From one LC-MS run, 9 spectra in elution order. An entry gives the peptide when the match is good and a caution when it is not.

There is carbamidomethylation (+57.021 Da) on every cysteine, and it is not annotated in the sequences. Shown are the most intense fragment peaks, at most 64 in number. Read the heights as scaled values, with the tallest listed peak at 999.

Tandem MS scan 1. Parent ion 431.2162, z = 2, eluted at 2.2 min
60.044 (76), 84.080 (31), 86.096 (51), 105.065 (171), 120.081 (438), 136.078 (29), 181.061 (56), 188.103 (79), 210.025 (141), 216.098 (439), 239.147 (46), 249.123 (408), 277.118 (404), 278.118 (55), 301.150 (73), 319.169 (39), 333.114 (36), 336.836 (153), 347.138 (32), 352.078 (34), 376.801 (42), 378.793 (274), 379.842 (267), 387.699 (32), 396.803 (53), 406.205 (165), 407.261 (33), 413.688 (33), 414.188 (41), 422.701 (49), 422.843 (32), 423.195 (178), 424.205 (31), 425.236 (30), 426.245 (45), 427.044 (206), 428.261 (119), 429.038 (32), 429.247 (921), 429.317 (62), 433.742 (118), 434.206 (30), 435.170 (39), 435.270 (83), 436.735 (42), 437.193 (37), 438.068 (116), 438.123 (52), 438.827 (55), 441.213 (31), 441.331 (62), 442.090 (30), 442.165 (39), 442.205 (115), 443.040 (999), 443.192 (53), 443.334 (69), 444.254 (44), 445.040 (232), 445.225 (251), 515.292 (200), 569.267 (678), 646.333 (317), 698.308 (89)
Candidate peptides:
#1 SQMSPVGR 90%
Fragment assignments: 60.044 (a1), 188.103 (a2), 216.098 (b2), 347.138 (b3), 387.699 (y7²⁺), 422.701 (precursor-NH3²⁺), 428.261 (y4), 515.292 (y5), 646.333 (y6)

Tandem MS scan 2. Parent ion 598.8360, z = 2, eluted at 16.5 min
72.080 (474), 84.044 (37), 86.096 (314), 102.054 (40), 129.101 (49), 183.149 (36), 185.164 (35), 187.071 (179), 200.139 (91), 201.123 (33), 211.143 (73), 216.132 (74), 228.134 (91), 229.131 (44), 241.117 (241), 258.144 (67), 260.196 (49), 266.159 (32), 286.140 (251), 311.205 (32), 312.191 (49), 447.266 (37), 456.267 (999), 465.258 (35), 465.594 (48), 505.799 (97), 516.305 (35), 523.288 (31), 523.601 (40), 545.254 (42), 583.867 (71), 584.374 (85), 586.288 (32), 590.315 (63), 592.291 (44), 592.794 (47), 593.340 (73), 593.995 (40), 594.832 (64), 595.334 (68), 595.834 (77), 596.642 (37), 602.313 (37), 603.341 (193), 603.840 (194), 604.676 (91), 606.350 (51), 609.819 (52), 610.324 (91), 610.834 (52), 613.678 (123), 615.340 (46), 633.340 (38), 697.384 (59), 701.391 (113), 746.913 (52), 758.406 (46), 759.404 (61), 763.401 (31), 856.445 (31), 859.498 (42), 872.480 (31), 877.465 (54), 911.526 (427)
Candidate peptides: none found

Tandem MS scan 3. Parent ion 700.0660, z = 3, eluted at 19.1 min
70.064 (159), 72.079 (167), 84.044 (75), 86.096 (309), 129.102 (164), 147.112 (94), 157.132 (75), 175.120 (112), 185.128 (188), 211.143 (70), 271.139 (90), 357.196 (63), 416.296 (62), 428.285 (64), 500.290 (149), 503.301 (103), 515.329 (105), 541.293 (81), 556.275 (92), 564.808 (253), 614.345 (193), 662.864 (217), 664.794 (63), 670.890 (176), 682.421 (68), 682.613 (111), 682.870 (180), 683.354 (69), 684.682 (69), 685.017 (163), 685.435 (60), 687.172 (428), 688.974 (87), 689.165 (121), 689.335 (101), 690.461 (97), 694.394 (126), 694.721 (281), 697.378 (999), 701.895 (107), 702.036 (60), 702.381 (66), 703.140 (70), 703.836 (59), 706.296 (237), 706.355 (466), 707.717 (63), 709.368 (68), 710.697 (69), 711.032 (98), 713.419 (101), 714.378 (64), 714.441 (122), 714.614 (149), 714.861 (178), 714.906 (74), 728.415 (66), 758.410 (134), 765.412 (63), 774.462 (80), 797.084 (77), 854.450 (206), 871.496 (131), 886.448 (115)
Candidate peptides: no peptide assigned

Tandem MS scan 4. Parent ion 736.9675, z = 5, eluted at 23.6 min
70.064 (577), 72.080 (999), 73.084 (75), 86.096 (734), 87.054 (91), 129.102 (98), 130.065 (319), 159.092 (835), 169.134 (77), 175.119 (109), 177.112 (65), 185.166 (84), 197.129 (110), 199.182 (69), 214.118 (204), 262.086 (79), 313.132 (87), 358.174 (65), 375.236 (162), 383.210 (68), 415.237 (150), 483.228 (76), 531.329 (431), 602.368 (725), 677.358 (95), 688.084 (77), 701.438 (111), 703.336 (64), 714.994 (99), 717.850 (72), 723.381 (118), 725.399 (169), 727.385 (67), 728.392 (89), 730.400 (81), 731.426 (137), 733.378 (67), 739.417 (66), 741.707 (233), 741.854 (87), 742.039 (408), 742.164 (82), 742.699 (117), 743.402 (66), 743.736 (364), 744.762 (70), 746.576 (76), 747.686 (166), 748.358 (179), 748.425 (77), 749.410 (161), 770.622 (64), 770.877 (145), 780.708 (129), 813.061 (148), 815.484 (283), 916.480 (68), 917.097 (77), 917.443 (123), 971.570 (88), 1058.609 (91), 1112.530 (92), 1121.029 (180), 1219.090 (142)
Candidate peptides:
#1 LGVHPESCHGWVLGEHGDSSVPVWSGVNVAGVSLR 90%
Fragment assignments: 70.064 (Imm-P), 72.080 (Imm-V), 73.084 (Imm-V 13C), 86.096 (Imm-L/I), 159.092 (Imm-W), 169.134 (internal-VP-CO), 175.119 (y1), 197.129 (internal-VP), 358.174 (internal-SGVN), 375.236 (y3), 383.210 (internal-PVW), 531.329 (y5), 602.368 (y6), 701.438 (y7), 733.378 (precursor-H2O⁵⁺), 747.686 (b21³⁺), 813.061 (b23³⁺), 815.484 (y8), 971.570 (y10), 1058.609 (y11), 1121.029 (b21²⁺), 1219.090 (b23²⁺)

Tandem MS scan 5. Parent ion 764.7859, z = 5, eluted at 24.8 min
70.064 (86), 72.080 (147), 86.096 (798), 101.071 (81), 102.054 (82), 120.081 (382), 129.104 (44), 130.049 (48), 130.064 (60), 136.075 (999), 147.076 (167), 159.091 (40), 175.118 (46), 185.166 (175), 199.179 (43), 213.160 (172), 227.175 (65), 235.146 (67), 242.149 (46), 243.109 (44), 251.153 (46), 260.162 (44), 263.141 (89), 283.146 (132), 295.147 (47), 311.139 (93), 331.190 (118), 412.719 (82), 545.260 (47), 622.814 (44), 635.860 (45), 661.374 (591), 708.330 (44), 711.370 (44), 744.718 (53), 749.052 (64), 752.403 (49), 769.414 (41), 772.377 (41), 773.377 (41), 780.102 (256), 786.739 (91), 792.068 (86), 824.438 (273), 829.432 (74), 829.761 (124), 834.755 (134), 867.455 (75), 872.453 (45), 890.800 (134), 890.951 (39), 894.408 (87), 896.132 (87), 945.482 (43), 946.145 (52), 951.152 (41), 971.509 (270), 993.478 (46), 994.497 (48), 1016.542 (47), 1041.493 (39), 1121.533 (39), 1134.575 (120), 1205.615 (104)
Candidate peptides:
#1 LHSMKEGIHAQQKEPM(+15.99)IGVNQELAYFYPELFR 45%
#2 LHSM(+15.99)KEGIHAQQKEPMIGVNQELAYFYPELFR 40%
Too few site-determining ions to place the modification firmly.
Fragment assignments (first sequence): 70.064 (Imm-P), 72.080 (Imm-V), 86.096 (Imm-L/I), 101.071 (Imm-Q), 120.081 (Imm-F), 136.075 (Imm-Y), 175.118 (y1), 251.153 (b2), 331.190 (y5²⁺), 412.719 (y6²⁺), 661.374 (y5), 749.052 (b20³⁺), 824.438 (y6), 834.755 (b22³⁺), 872.453 (b23³⁺), 896.132 (b24³⁺), 971.509 (y7), 1134.575 (y8), 1205.615 (y9)

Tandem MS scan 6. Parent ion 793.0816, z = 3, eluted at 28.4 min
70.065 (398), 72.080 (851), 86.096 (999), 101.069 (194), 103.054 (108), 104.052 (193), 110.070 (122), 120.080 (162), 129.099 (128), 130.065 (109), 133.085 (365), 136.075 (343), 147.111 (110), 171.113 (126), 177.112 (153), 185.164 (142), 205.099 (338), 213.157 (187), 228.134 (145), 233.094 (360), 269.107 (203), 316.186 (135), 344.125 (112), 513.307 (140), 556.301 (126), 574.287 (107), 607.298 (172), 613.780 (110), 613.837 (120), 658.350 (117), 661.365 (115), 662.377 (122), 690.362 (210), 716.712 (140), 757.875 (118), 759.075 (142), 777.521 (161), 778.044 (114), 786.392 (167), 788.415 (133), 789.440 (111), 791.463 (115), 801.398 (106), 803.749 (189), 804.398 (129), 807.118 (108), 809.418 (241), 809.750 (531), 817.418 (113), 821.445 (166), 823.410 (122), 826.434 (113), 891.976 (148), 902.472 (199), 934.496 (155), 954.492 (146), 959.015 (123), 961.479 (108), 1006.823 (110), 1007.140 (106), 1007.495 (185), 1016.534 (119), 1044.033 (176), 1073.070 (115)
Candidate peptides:
#1 TMLDLYASVIHFQSLPGVETR 90%
Fragment assignments: 70.065 (Imm-P), 72.080 (Imm-V), 86.096 (Imm-L/I), 104.052 (Imm-M), 110.070 (Imm-H), 120.080 (Imm-F), 136.075 (Imm-Y), 205.099 (a2), 233.094 (b2), 574.287 (b5), 658.350 (y6), 902.472 (y16²⁺), 959.015 (y17²⁺), 1016.534 (y18²⁺), 1073.070 (y19²⁺)

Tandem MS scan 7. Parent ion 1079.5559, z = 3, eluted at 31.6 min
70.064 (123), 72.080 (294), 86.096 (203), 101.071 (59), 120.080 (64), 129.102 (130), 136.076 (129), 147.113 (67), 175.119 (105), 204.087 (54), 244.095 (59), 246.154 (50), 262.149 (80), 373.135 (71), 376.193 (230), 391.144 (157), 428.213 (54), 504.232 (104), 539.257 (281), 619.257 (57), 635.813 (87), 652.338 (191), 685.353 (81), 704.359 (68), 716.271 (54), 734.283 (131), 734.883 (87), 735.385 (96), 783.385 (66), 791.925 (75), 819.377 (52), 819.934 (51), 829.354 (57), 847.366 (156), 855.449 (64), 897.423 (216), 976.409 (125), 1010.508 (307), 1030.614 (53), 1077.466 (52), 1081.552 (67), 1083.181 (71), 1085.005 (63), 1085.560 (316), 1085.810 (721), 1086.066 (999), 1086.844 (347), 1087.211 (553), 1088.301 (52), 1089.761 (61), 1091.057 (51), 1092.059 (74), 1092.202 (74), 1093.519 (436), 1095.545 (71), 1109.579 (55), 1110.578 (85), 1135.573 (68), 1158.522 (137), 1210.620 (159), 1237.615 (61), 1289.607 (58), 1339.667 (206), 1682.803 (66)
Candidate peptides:
#1 (+42.01)-METQPRPFQLVVLGASGFTGQFVTEEVAR 90%
Fragment assignments: 70.064 (Imm-P), 72.080 (Imm-V), 86.096 (Imm-L/I), 101.071 (Imm-Q), 120.080 (Imm-F), 175.119 (y1), 246.154 (y2), 635.813 (b10²⁺), 685.353 (b11²⁺), 704.359 (y6), 734.883 (b12²⁺), 735.385 (b12²⁺ 13C), 819.934 (b14²⁺), 855.449 (b15²⁺), 1135.573 (y10)

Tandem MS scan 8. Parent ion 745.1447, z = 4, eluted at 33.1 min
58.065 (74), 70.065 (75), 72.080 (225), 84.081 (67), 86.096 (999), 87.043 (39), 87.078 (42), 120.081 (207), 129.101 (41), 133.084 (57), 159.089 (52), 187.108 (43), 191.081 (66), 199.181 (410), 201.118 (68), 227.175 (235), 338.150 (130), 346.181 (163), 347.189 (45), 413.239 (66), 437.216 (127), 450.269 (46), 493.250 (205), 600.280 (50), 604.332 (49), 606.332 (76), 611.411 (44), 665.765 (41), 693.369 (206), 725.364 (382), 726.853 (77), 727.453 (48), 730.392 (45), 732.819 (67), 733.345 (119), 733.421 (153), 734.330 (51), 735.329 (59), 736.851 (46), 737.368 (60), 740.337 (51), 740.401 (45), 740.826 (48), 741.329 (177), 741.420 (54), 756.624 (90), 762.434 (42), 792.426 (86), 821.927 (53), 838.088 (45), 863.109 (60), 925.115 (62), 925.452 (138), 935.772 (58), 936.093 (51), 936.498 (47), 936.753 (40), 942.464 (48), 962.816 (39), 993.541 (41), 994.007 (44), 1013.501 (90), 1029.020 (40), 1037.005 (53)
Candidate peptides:
#1 LLADPTGAFGKETDLLLDDSLVSLFGNR 90%
Fragment assignments: 70.065 (Imm-P), 72.080 (Imm-V), 84.081 (Imm-K-NH3), 86.096 (Imm-L/I), 120.081 (Imm-F), 187.108 (internal-VS), 199.181 (a2), 227.175 (b2), 346.181 (y3), 347.189 (y6²⁺), 413.239 (b4), 493.250 (y4), 606.332 (y5), 693.369 (y6), 792.426 (y7), 821.927 (b16²⁺), 1037.005 (b20²⁺)

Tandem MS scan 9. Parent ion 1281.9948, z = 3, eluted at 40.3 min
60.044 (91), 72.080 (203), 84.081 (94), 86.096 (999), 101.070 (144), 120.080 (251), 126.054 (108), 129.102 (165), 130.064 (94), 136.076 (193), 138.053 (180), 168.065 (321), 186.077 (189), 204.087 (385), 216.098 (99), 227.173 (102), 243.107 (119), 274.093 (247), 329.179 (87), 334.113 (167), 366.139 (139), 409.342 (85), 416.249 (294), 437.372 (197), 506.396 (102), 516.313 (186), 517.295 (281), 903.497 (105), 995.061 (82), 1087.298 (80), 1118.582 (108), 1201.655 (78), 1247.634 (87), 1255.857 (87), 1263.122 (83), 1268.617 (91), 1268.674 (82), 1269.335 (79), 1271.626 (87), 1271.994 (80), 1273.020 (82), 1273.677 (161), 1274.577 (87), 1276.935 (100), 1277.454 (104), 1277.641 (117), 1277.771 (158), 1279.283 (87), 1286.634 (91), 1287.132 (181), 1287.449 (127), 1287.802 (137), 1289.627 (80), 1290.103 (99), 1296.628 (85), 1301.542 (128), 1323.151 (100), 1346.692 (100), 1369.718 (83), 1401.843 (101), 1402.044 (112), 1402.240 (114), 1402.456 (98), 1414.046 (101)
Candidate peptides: unknown

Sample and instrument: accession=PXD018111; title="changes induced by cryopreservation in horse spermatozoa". Species: Equus caballus. Recorded for this sample: material: spermatozoa; method: UHPLC-Q-TOF MS/MS, positive mode. enzyme=trypsin. Fragmentation was done with CID.